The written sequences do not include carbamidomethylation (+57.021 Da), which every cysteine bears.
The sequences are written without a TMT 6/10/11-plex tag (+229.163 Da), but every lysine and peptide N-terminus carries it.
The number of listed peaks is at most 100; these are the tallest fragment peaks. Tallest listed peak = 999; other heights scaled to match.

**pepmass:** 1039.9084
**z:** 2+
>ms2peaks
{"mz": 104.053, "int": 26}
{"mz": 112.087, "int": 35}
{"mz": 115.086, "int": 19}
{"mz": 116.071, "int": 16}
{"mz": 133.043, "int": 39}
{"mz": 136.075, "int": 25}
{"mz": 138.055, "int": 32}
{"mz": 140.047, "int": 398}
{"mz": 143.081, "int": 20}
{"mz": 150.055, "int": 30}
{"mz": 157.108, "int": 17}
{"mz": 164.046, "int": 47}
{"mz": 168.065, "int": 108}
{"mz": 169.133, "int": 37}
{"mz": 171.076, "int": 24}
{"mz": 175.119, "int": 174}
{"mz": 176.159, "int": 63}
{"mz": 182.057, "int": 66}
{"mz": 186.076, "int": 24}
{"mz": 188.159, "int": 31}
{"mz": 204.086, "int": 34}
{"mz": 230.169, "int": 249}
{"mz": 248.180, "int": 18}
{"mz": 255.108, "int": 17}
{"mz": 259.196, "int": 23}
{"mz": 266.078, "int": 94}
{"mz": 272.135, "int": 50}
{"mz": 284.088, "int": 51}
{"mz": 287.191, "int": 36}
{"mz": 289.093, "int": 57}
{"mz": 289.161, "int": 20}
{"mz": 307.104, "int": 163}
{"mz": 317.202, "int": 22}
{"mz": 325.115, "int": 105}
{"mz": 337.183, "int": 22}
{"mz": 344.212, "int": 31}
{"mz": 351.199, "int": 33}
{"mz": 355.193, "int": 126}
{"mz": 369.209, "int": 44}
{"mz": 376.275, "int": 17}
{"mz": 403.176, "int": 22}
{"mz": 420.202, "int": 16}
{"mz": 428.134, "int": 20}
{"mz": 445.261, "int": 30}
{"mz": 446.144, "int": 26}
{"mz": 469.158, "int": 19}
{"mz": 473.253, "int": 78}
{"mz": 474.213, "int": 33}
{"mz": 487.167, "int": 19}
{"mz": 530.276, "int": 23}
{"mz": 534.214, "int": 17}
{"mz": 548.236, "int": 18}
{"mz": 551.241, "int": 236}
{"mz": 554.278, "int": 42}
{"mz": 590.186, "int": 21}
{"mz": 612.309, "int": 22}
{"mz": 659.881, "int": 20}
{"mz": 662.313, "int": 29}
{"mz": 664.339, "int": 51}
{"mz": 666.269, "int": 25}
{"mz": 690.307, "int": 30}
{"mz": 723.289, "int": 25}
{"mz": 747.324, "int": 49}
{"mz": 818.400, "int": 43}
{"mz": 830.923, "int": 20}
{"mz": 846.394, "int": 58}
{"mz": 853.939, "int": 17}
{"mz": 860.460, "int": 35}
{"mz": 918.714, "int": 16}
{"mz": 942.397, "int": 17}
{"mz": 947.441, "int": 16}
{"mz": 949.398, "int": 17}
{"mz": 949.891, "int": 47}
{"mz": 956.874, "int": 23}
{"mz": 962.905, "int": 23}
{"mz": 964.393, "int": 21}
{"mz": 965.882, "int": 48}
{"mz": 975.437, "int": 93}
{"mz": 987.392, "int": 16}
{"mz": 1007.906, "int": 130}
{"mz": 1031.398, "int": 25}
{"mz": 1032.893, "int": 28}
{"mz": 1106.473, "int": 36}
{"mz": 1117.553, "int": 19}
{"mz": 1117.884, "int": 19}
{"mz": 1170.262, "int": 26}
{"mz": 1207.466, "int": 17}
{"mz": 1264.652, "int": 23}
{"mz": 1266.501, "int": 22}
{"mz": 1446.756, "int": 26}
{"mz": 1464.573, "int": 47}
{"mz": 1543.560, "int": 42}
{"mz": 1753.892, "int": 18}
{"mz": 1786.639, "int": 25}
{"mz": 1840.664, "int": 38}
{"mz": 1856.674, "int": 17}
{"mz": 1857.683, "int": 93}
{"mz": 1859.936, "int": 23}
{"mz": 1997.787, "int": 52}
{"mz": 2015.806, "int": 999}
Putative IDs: {"GGEGCGVEMCM(ox)DMMNR": "highly likely, 95%"}
Mods: oxidation on M11 | Molecular formula: C75[13C]4H132N23[15N]O29S6 | Theoretical neutral mass: 2077.8021 Da | Error: +0.1 ppm | Cleavages seen: 15 of 15 | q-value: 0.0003 | Source protein: ShKT domain-containing protein (NEMVEDRAFT_v1g214461, A7SMA6) | Position in protein: 64-79 | Protein's organism: Nematostella vectensis | Order taken from the database: none
Explained peaks: 104.053 M immonium | 112.087 R-NH3 immonium | 133.043 C(cam) immonium | 157.108 y1-H2O | 175.119 y1 | 230.169 whole tag | 259.196 a1 | 272.135 y2-NH3 | 287.191 b1 | 289.161 y2 | 344.212 b2 | 403.176 y3-NH3 | 420.202 y3 | 445.261 a3 | 473.253 b3 | 530.276 b4 | 534.214 y4-NH3 | 551.241 y4 | 662.313 a5 | 666.269 y5 | 690.307 b5 | 747.324 b6 | 818.400 a7 | 846.394 b7 | 947.441 a8 | 975.437 b8 | 1007.906 precursor-CH4SO++ | 1031.398 precursor-NH3++ | 1106.473 b9 | 1266.501 b10 | 1464.573 b12-CH4SO

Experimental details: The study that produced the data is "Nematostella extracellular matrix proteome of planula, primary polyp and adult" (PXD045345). Organism of origin: Nematostella vectensis. Digestion was done with trypsin. Instrument for these spectra: Q Exactive.